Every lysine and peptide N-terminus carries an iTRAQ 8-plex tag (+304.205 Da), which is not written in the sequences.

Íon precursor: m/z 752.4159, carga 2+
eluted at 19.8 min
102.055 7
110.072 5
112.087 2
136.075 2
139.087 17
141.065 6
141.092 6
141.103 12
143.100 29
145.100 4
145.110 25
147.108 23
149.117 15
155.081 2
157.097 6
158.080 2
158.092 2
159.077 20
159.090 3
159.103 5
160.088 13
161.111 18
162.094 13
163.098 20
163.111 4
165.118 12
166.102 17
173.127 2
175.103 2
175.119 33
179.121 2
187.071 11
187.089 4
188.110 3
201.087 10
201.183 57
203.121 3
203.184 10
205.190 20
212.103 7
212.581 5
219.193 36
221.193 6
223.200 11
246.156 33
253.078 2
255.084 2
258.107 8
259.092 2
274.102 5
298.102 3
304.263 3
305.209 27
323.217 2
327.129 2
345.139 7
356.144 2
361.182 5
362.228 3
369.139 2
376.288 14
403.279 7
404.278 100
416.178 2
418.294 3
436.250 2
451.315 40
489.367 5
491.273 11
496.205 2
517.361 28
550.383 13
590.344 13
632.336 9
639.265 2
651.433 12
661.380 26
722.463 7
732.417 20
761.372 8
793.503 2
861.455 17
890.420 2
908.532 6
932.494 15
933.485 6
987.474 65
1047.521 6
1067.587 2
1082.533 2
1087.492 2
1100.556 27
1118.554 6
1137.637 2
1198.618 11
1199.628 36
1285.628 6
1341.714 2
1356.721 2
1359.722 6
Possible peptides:
  VIPEEGTVEAR	near certain
Modifications: only the fixed ones
Elemental formula: C58[13C]7H110N17[15N]O22
Order not fixed by the main ion series: G6-E9
Ions assigned: 175.119 y1, 246.156 y2, 632.336 y6, 761.372 y7, 890.420 y8, 987.474 y9, 1100.556 y10, 404.278 b1, 517.361 b2, 158.092 y1-NH3, 376.288 a1, 489.367 a2, 356.144 PEE internal, 102.055 immonium E, 112.087 immonium R-NH3, 305.209 cleaved tag

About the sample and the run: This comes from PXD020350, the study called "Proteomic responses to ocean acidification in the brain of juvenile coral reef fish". Sample from Acanthochromis polyacanthus. The proteins underwent trypsin digestion. Instrument: Q Exactive HF.